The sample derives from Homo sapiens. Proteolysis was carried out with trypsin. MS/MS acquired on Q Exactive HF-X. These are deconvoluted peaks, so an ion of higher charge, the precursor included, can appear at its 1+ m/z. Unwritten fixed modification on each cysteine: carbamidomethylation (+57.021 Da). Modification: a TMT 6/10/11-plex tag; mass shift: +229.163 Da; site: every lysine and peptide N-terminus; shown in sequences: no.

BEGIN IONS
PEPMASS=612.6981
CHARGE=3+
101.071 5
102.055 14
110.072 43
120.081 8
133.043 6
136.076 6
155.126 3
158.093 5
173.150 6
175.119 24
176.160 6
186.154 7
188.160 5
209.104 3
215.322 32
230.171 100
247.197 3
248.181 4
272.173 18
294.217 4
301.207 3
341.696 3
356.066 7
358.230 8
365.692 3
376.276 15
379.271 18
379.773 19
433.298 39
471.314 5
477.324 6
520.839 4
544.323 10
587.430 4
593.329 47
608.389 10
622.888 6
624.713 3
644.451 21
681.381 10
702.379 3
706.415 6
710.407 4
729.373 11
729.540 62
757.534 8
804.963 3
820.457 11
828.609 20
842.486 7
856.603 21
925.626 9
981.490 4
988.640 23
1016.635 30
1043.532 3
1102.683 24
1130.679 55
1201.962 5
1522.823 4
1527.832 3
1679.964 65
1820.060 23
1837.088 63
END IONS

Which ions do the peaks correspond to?
y1 +K = 376.28 | y2 +G = 433.30 | y3 +C = 593.33 | y4 +L = 706.42 | y5 +N = 820.46 | b1 +K = 587.43 | b1²⁺ = 294.22 | b2 +G = 644.45 | b3 +I = 757.53 | b3²⁺ = 379.27 | b4 +V = 856.60 | b5 +C = 1016.64 | b6 +N = 1130.68 | a3 = 729.54 | a4 = 828.61 | a5 = 988.64 | a6 = 1102.68 | C(cam) immonium = 133.04 | cleaved tag = 230.17

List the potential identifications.
KGIVCNLCGK
How sure: 99%

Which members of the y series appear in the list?
y1, y2, y3, y4 and y5.

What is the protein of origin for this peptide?
Zinc finger CCHC domain-containing protein 3 (ZCCHC3, Q9NUD5), residues 368 to 377.

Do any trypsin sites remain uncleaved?
No cut occurred after K1, so the count is 1.